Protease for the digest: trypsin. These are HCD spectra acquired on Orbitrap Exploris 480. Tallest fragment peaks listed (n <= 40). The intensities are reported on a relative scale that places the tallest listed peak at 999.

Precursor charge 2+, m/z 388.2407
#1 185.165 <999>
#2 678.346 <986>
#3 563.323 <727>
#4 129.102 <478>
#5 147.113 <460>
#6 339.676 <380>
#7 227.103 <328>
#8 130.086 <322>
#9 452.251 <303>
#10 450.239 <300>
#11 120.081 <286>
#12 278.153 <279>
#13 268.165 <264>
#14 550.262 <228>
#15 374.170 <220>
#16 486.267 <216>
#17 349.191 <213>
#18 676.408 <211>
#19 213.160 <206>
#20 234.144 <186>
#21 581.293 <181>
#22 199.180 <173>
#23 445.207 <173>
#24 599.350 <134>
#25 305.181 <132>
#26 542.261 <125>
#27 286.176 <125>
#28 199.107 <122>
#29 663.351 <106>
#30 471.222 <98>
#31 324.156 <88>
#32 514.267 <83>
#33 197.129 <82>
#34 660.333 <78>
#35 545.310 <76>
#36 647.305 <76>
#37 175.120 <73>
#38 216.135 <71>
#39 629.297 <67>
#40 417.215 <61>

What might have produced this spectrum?
  VILTAMK (confidence 99%)

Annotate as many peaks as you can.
{"y1-H2O": 129.102, "y1-NH3": 130.086, "y1": 147.113, "a2": 185.165, "b2": 213.160, "int(LTA-H2O)": 268.165, "y2": 278.153, "int(LTA)": 286.176, "y3": 349.191, "int(LTAM)": 417.215, "y4": 450.239, "y5-H2O": 545.310, "y5": 563.323, "y6": 676.408}

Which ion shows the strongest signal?
Identity of m/z 185.165: a2 - the first 2 residues (VI), charge 1+, minus CO.